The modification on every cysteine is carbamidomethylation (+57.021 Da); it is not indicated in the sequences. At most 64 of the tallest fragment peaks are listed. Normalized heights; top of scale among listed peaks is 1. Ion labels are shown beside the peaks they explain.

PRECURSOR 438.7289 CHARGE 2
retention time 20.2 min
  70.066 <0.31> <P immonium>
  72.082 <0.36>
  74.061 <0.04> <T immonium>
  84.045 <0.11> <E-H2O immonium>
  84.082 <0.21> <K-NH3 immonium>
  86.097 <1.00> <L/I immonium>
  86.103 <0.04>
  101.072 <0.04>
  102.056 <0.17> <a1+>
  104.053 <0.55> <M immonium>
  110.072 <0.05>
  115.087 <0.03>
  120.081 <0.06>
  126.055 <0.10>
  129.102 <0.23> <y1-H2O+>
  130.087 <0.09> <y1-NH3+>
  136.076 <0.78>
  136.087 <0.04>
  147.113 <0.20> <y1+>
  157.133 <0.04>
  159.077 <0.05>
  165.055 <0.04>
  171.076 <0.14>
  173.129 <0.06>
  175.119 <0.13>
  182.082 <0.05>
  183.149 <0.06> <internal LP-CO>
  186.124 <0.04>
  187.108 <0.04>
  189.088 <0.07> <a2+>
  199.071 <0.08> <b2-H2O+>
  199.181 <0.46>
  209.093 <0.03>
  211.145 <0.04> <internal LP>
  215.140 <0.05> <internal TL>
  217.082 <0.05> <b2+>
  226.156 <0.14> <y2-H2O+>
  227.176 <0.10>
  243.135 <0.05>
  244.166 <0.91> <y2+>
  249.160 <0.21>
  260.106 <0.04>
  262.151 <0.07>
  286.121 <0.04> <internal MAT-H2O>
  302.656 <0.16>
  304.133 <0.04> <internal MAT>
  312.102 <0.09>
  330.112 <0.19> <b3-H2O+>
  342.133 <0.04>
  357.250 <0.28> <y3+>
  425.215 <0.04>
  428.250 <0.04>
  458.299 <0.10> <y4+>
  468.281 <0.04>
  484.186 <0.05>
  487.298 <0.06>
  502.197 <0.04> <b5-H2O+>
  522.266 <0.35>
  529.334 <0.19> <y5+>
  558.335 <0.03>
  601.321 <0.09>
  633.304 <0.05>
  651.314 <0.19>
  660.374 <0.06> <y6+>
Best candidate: ESMATLPK - 99%
Calculated mass: 875.4423 Da
Explained intensity: 55%
Bonds covered: 6 of 7
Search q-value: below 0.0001

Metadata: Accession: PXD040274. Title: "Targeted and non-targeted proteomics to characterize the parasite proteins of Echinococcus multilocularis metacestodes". Origin (species): Echinococcus multilocularis. The sample: material: metacestode vesicle tissue; method: nanoLC C18, Q Exactive, data-dependent label-free. Proteolysis was carried out with trypsin. Acquired with HCD fragmentation.